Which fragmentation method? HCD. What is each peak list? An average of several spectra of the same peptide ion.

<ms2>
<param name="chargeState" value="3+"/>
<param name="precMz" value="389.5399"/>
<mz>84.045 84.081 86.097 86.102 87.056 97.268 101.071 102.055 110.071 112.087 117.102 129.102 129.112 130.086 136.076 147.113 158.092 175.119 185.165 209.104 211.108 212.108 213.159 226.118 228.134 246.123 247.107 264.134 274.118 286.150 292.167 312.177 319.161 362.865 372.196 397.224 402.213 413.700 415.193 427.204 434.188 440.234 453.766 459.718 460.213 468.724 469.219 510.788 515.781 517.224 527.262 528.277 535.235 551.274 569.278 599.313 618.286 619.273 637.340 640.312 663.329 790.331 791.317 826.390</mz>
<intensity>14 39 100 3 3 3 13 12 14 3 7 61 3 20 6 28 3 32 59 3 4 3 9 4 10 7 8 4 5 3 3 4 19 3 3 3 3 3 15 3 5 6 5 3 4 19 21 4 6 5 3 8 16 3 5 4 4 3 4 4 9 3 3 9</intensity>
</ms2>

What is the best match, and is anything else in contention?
{"LVQYKTDGDK": 0.99}

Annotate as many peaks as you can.
* 86.097 = immonium L/I
* 129.102 = y(1)-H2O
* 185.165 = a(2)
* 84.081 = immonium K-NH3
* 147.113 = y(1)
* 469.219 = y(8)-NH3^2
* 130.086 = y(1)-NH3
* 468.724 = y(8)-H2O^2
* 319.161 = y(3)
* 535.235 = y(5)
* 84.045 = immonium Q-NH3
* 101.071 = immonium Q
* 228.134 = int VQ
* 826.390 = y(7)
* 213.159 = b(2)
* 663.329 = y(6)
* 136.076 = immonium Y
* 517.224 = y(5)-H2O
* 434.188 = y(4)
* 527.262 = y(9)^2
* 292.167 = int YK
* 413.700 = y(7)^2

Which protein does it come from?
Probable D,D-dipeptide-binding periplasmic protein DdpA (ddpA, P76128), residues 64 to 73.